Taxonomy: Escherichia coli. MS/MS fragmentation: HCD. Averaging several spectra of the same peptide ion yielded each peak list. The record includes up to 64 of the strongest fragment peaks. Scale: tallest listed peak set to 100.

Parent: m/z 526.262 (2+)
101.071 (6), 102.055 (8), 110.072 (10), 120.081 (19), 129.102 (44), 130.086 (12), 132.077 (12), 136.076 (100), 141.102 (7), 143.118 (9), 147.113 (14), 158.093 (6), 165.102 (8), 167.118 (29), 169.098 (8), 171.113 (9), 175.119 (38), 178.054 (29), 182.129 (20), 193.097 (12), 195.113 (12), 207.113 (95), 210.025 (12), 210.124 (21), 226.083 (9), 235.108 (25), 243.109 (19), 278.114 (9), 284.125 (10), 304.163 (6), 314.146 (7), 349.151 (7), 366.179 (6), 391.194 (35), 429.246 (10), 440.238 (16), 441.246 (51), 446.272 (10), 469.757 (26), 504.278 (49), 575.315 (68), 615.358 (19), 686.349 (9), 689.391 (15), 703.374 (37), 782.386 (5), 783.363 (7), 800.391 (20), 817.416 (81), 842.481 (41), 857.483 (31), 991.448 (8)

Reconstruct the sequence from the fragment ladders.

Precursor m/z 526.262, charge 2+, neutral mass 1050.509 Da.

Beginning at water plus a proton (19.018), read the y ions from the C-terminus:
y1 175.119: +156.101 = R
y2 304.163: +129.044 = E
y3 391.194: +87.031 = S
y4 504.278: +113.084 = L/I
y5 575.315: +71.037 = A
y6 703.374: +128.059 = Q
y7 817.416: +114.042 = N
MH+ - last y ion: 234.10 = a gap (could be A + Y, or F + S, or H + P, in either order)

The b-ion series, read from the N-terminus, with a start of 1.007 (one proton):
b2 235.108: +234.101 = a gap (could be A + Y, or F + S, or H + P, in either order)
b3 349.151: +114.043 = N

These steps get as far as [gap 234.101]NQALSER, leaving the gaps open. Leu and Ile weigh the same, so both are written L.

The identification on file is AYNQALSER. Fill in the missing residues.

234.101 = AY (calculated 234.100)
Whole peptide: calculated 1050.509 Da, measured 1050.509.

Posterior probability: 99%
What each peak is:
101.071  Imm-Q
102.055  Imm-E
136.076  Imm-Y
158.093  y1-NH3
175.119  y1
207.113  a2
235.108  b2
243.109  internal NQ
278.114  internal YN
304.163  y2
314.146  internal NQA
349.151  b3
391.194  y3
504.278  y4
575.315  y5
686.349  y6-NH3
703.374  y6
800.391  y7-NH3
817.416  y7